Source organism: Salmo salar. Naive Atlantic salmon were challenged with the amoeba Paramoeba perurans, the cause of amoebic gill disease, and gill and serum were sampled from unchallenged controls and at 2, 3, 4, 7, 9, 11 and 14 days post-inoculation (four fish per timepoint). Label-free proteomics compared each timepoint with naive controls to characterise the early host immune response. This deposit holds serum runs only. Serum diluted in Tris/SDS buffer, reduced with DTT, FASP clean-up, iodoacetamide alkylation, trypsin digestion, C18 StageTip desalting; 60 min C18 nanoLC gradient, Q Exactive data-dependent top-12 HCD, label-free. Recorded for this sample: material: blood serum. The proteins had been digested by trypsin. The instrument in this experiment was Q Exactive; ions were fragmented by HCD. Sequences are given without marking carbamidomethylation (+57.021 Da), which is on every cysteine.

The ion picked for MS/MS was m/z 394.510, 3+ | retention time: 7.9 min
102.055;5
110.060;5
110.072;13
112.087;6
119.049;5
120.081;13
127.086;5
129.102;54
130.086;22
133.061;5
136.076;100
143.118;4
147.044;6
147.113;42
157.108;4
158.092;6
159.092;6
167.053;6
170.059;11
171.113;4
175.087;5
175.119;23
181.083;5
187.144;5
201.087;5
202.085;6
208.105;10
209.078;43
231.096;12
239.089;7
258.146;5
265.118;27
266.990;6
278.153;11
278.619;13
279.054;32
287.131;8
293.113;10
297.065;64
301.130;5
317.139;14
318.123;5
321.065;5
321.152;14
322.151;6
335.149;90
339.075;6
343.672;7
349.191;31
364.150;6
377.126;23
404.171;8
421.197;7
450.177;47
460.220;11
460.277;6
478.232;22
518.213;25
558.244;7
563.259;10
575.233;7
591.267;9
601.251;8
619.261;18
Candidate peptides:
1. RCSNTLDCR - 99%
Mods: only the fixed ones
Elemental formula: C43H76N18O17S2
Theoretical neutral mass: 1180.5077 Da
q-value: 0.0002
Precursor neutral mass: 1180.508 Da
Residues the ladder does not order: R1-C2
Peaks accounted for: 112.087 = imm(R-NH3), 157.108 = y1-H2O, 158.092 = y1-NH3, 175.119 = y1, 301.130 = b5-H2O²⁺, 317.139 = b2, 318.123 = y2-NH3, 335.149 = y2, 404.171 = b3, 450.177 = y3, 518.213 = b4, 563.259 = y4, 591.267 = a5, 601.251 = b5-H2O, 619.261 = b5